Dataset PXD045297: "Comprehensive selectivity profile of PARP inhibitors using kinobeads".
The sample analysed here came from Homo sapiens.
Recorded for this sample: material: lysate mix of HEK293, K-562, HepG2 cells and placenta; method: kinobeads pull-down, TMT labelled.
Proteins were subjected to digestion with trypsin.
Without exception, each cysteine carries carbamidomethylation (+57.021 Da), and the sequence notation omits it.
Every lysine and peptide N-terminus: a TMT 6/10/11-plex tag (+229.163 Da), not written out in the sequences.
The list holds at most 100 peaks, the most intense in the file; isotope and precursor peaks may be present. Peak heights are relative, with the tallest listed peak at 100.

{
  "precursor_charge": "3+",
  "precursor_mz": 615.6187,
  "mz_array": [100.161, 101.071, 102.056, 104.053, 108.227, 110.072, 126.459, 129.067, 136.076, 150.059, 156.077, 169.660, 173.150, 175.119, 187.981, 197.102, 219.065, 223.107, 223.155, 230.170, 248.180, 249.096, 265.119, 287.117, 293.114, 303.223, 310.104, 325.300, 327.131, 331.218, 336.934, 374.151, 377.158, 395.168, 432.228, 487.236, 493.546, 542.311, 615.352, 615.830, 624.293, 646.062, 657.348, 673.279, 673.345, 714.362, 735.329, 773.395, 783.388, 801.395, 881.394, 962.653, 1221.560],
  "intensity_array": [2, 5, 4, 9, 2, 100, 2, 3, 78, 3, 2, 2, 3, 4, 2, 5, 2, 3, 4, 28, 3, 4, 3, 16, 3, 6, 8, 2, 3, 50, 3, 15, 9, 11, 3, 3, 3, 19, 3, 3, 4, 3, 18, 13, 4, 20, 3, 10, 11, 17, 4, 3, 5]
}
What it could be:
* TPNDGSYEQHISHM	0.99
Calculated mass: 1843.8362 Da
Precursor mass error: -1.0 ppm
Explained intensity: 83%
Bond coverage: 11 of 13
Source protein: C2 domain-containing protein 5 (C2CD5, Q86YS7)
Residues: 601-614
Taxon: Homo sapiens
Order taken from the database: P2-N3, E8-Q9
Peak labels: y1 (150.059), y2 (287.117), y3 (374.151), y4 (487.236), y5 (624.293), y7 (881.394), b1 (331.218), b3 (542.311), b4 (657.348), b5 (714.362), b6 (801.395), b9 (1221.560), y6-NH3 (735.329), b6-H2O (783.388), a1 (303.223), a6 (773.395), YE-CO internal (265.119), YE internal (293.114), PND internal (327.131), EQH-H2O internal (377.158), EQH internal (395.168), Imm-Q (101.071), Imm-E (102.056), Imm-M (104.053), Imm-H (110.072), Imm-Y (136.076), whole tag (230.170)